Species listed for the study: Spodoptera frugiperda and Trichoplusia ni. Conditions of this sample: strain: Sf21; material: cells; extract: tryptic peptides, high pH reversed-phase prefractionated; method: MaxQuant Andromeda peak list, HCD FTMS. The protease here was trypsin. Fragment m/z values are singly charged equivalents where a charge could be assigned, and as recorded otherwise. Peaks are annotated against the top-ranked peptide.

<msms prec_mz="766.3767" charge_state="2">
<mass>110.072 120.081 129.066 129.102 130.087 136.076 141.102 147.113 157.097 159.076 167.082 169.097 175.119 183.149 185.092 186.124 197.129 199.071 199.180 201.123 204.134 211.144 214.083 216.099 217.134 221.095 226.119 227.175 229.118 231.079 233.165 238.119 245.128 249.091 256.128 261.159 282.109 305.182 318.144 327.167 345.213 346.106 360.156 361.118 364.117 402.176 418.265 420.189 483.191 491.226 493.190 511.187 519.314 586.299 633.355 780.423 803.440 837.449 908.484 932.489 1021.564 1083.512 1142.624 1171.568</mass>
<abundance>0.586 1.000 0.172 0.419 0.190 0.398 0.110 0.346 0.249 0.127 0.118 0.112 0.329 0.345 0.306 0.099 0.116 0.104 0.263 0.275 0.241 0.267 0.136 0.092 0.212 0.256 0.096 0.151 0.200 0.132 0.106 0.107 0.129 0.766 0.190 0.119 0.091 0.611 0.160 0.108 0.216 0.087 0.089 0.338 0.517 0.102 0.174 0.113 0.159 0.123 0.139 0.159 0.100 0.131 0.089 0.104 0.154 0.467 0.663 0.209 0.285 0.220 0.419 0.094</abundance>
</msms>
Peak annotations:
  147.113 y(1)
  204.134 y(2)
  305.182 y(3)
  418.265 y(4)
  519.314 y(5)
  633.355 y(6)
  780.423 y(7)
  837.449 y(8)
  908.484 y(9)
  1021.564 y(10)
  249.091 b(2)
  364.117 b(3)
  511.187 b(4)
  129.102 y(1)-18
  130.087 y(1)-17
  186.124 y(2)-18
  185.092 b(2)-64
  231.079 b(2)-18
  346.106 b(3)-18
  221.095 a(2)
  483.191 a(4)
  129.066 int(AG)
  159.076 int(TG)
  216.099 int(NT)
  233.165 int(FL-28)
  261.159 int(FL)
  420.189 int(GFNT)
  120.081 immonium F
Proposed peptide: M[+15.9949]TDFLAGFNTITGK - near certain
Chemical formula: C68H106N16O22S
Calculated monoisotopic mass: 1530.7388 Da
Precursor mass error: +0.0 ppm
Share of listed intensity explained: 53%
Bond coverage: 12 of 13
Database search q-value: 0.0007
Precursor neutral mass: 1530.739 Da
Order not shown by the fragments: M1-T2